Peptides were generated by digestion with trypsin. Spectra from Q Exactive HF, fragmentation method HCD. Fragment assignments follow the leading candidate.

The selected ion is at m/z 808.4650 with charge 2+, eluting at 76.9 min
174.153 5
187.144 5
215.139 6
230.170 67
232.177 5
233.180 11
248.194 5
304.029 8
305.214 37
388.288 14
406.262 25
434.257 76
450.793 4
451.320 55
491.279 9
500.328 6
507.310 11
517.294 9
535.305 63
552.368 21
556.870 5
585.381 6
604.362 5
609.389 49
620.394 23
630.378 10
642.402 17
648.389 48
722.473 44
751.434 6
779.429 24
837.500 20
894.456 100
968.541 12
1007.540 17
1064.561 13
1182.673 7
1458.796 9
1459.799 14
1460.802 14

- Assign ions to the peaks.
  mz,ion
451.320,y1 +K(tmtpro)
552.368,y2 +T
609.389,y3 +G
722.473,y4 +L
837.500,y5 +D
968.541,y6 +M
1182.673,y8 +TL
434.257,b1 +(tmtpro)-E
535.305,b2 +T
648.389,b3 +L
779.429,b4 +M
894.456,b5 +D
1007.540,b6 +L
1064.561,b7 +G
517.294,b2-H2O
630.378,b3-H2O
406.262,a1
507.310,a2
620.394,a3
751.434,a4
187.144,internal TL-CO
215.139,internal TL
305.214,tag ion

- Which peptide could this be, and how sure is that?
  (tmtpro)-ETLMDLGTK(tmtpro)
Conf.: 99%

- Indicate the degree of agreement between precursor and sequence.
  Computed m/z 808.4647, giving +0.4 ppm error.

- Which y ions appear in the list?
  y1, y2, y3, y4, y5, y6 and y8.

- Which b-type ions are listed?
  b1, b2, b3, b4, b5, b6 and b7.